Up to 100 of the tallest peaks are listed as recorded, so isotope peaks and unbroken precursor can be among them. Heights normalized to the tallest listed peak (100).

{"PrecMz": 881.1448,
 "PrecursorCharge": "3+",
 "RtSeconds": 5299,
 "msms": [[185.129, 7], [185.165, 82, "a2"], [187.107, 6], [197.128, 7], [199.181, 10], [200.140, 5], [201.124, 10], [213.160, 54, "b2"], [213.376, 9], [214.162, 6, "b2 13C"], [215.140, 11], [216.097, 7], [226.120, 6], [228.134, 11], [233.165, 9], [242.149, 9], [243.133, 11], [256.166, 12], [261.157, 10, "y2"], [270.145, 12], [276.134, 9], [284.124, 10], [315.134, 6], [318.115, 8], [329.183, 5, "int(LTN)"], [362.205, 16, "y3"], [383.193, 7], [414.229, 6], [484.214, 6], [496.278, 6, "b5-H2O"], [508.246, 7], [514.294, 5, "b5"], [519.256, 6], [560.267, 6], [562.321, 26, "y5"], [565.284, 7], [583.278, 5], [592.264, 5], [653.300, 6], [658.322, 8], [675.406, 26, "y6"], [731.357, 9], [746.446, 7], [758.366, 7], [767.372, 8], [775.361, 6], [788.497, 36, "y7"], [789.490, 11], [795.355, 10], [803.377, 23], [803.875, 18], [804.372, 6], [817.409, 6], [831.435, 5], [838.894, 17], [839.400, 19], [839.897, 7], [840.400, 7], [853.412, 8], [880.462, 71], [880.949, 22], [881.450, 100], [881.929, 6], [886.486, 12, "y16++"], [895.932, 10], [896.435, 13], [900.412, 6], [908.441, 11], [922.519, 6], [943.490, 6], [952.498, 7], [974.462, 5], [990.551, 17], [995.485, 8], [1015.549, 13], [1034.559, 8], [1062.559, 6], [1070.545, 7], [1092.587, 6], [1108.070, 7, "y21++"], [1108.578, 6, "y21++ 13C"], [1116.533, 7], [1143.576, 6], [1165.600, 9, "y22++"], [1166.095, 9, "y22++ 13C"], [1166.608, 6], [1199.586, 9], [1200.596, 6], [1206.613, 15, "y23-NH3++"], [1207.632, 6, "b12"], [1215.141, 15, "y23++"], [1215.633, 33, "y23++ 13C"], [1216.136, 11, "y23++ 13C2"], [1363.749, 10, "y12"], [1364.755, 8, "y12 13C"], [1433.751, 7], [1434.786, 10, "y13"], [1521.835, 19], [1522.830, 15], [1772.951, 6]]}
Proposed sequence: VIVDSVGEAHVTASFNNIIISLTNK
Probability correct: 0.65
Competing matches: VIVDSVGEAHISASFNNIIISLTNK (0.25)

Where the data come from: Origin (species): Maribacter sp. MAR_2009_72. Recorded for this sample: strain: MAR_2009_72 (DSM 29384); material: cells; medium: HaHa_100V with 0.3 g/L casamino acids; treatment: galactose; dose: 2 g/L; time: harvest at OD600 0.25. The peptides come from proteins digested with trypsin. The peptide ions were fragmented by HCD; the mass spectrometer was Q Exactive HF.